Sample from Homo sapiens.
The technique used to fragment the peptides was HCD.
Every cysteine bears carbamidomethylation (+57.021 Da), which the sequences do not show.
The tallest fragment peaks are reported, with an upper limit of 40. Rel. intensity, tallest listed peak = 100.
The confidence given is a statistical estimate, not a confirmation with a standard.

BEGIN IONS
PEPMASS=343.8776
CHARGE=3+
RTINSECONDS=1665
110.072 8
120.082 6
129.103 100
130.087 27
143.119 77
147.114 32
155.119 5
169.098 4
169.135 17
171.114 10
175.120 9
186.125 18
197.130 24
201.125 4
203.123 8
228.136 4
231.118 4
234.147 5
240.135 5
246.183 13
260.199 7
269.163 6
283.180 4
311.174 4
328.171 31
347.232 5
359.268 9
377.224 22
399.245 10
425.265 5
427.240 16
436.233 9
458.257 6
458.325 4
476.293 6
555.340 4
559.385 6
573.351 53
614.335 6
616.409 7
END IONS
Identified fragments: y1-H2O at 129.10, y1-NH3 at 130.09, a2 at 143.12, y1 at 147.11, PV-CO internal at 169.14, b2 at 171.11, GK internal at 186.13, PV internal at 197.13, VM-CO internal at 203.12, VM internal at 231.12, y2 at 246.18, GKP internal at 283.18, b4-H2O at 311.17, PVM internal at 328.17, y3 at 377.22, PVMV internal at 427.24, y4 at 476.29, y5 at 573.35
Candidate: GLTGKPVMVK
Chance of being right: 0.99
Alternative assignments: n/a
Modified residues: none; Calculated mass: 1028.6052 Da; Precursor error: +5.6 ppm; Bond coverage: 6 of 9; Protein: Small nuclear ribonucleoprotein F (SNRPF, P62306); Species: Homo sapiens; Observed mass: 1028.611 Da